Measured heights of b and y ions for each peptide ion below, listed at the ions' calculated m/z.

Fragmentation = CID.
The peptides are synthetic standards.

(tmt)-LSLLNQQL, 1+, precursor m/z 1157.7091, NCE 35
343.25	3% = b1
430.29	14% = b2
502.26	1% = y4
543.37	27% = b3
615.35	1% = y5
656.45	38% = b4
770.50	38% = b5
815.46	3% = y7
898.56	57% = b6
1026.61	100% = b7

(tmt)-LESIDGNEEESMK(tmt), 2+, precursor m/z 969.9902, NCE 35
343.25	14% = b1
376.28	100% = y1
472.30	11% = b2
491.24	13% = y6^2
507.32	6% = y2
548.26	6% = y7^2
559.33	6% = b3
576.77	17% = y8^2
594.35	18% = y3
634.29	19% = y9^2
672.41	15% = b4
723.39	54% = y4
734.35	46% = y11^2
787.44	39% = b5
798.87	88% = y12^2
844.46	83% = b6
852.43	35% = y5
958.50	38% = b7
981.48	4% = y6
1087.55	31% = b8
1095.52	13% = y7
1152.54	35% = y8
1216.59	63% = b9
1267.57	9% = y9
1345.63	49% = b10
1380.65	10% = y10
1467.68	9% = y11
1563.70	42% = b12
1596.73	28% = y12

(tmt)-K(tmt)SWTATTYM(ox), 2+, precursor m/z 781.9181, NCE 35
329.12	11% = y2
430.16	4% = y3
481.30	12% = b4^2
516.82	21% = b5^2
531.21	4% = y4
567.34	56% = b6^2
587.43	18% = b1
602.25	2% = y5
617.86	100% = b7^2
674.46	8% = b2
703.30	3% = y6
860.54	6% = b3
961.59	7% = b4
976.41	1% = y8
1032.62	7% = b5
1133.67	7% = b6
1234.72	6% = b7

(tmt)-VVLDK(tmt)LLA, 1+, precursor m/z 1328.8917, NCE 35
428.31	2% = b2
541.39	5% = b3
656.42	23% = b4
673.48	40% = y4
788.51	7% = y5
901.59	9% = y6
1000.66	14% = y7
1013.68	51% = b5
1126.76	86% = b6
1239.84	100% = b7

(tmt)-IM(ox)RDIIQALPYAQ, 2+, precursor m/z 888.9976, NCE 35
343.25	3% = b1
478.23	58% = y4
558.33	11% = b7^2
591.31	8% = y5
593.84	26% = b8^2
644.36	3% = y11^2
646.39	11% = b3
650.39	50% = b9^2
698.91	11% = b10^2
761.42	13% = b4
780.44	42% = b11^2
790.41	5% = y7
815.96	100% = b12^2
874.50	5% = b5
987.59	13% = b6
1115.64	11% = b7
1186.68	16% = b8
1299.77	92% = b9
1434.74	3% = y12

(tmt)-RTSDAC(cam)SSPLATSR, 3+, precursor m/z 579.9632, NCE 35
175.12	2% = y1
193.64	1% = b1^2
244.16	2% = b2^2
262.15	1% = y2
274.16	3% = y5^2
287.68	3% = b3^2
322.69	8% = y6^2
345.19	100% = b4^2
363.20	5% = y3
366.21	2% = y7^2
380.71	6% = b5^2
434.24	13% = y4
460.73	13% = b6^2
487.32	2% = b2
489.74	7% = y9^2
504.24	13% = b7^2
525.26	4% = y10^2
547.32	32% = y5
596.28	3% = b9^2
626.29	2% = y12^2
644.37	53% = y6
652.83	22% = b10^2
688.35	23% = b11^2
689.38	6% = b4
731.40	15% = y7
738.87	6% = b12^2
760.42	4% = b5
782.39	10% = b13^2
818.44	15% = y8
978.47	4% = y9
1007.48	1% = b7
1049.50	28% = y10
1094.51	3% = b8

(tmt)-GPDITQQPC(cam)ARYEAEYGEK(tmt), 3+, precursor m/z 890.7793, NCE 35
287.19	3% = b1
376.28	11% = y1
427.73	4% = y5^2
499.27	45% = b3
505.32	2% = y2
562.34	9% = y3
612.36	8% = b4
687.35	3% = y9^2
713.40	6% = b5
722.87	4% = y10^2
725.40	21% = y4
727.37	10% = b11^2
802.88	2% = y11^2
808.91	3% = b12^2
841.46	10% = b6
851.41	23% = y12^2
854.45	6% = y5
873.43	14% = b13^2
908.95	2% = b14^2
915.44	3% = y13^2
925.48	20% = y6
969.52	21% = b7
973.47	23% = b15^2
979.47	5% = y14^2
1029.99	16% = y15^2
1054.53	8% = y7
1083.51	2% = b17^2
1086.53	100% = y16^2
1148.03	19% = b18^2
1192.57	17% = y18^2
1217.59	8% = y8
1226.60	2% = b9
1297.64	2% = b10
1701.81	2% = y12

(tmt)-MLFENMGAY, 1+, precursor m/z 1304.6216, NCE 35
474.29	12% = b2
621.36	17% = b3
750.41	37% = b4
864.45	56% = b5
995.49	57% = b6
1052.51	56% = b7
1123.55	100% = b8

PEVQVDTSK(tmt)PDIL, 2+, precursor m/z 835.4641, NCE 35
326.17	5% = b3
454.23	3% = b4
457.27	9% = y4
501.81	3% = y7^2
553.30	5% = b5
559.32	1% = y8^2
607.33	8% = b9^2
655.86	5% = b10^2
668.33	6% = b6
672.88	4% = y10^2
713.37	28% = b11^2
722.42	14% = y11^2
769.92	100% = b12^2
786.94	68% = y12^2
814.52	28% = y5
856.40	1% = b8
901.56	9% = y6
1002.60	7% = y7
1117.63	12% = y8
1213.66	22% = b9
1216.70	7% = y9
1344.76	2% = y10
1443.83	3% = y11

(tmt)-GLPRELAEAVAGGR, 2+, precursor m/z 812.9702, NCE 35
287.19	5% = b1
289.16	1% = y3
330.18	1% = y7^2
360.20	3% = y4
400.28	15% = b2
459.27	5% = y5
483.80	4% = b7^2
486.76	4% = y10^2
497.33	3% = b3
530.30	34% = y6
548.32	10% = b8^2
564.81	4% = y11^2
583.84	16% = b9^2
613.34	15% = y12^2
633.37	19% = b10^2
653.43	9% = b4
659.35	7% = y7
668.89	18% = b11^2
669.88	8% = y13^2
697.40	16% = b12^2
725.91	22% = b13^2
730.38	23% = y8
782.47	100% = b5
843.47	16% = y9
895.56	4% = b6
966.59	7% = b7
972.51	16% = y10
1095.64	37% = b8
1128.61	1% = y11
1166.67	9% = b9
1225.66	3% = y12
1265.74	10% = b10
1336.78	7% = b11
1393.80	3% = b12
1450.82	14% = b13

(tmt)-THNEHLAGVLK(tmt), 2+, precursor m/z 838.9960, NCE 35
331.22	15% = b1
358.75	35% = y5^2
376.28	60% = y1
415.29	4% = y6^2
424.71	5% = b5^2
468.28	16% = b2
481.26	4% = b6^2
489.36	46% = y2
516.77	2% = b7^2
545.29	8% = b8^2
548.34	7% = y8^2
582.32	36% = b3
588.43	16% = y3
594.82	2% = b9^2
605.36	2% = y9^2
645.45	56% = y4
651.36	7% = b10^2
673.89	31% = y10^2
711.36	59% = b4
716.49	91% = y5
829.57	100% = y6
848.42	27% = b5
961.51	53% = b6
966.63	64% = y7
1032.54	53% = b7
1089.56	15% = b8
1095.67	47% = y8
1188.63	35% = b9
1209.72	31% = y9
1301.72	39% = b10
1346.77	11% = y10

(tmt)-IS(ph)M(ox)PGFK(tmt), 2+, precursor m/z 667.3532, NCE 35
343.25	20% = b1
376.28	21% = y1
412.73	77% = y5^2
496.23	4% = y6^2
510.25	20% = b2
523.34	9% = y2
580.37	5% = y3
657.29	15% = b3
677.42	100% = y4
811.36	2% = b5
824.45	51% = y5
958.43	8% = b6
991.45	5% = y6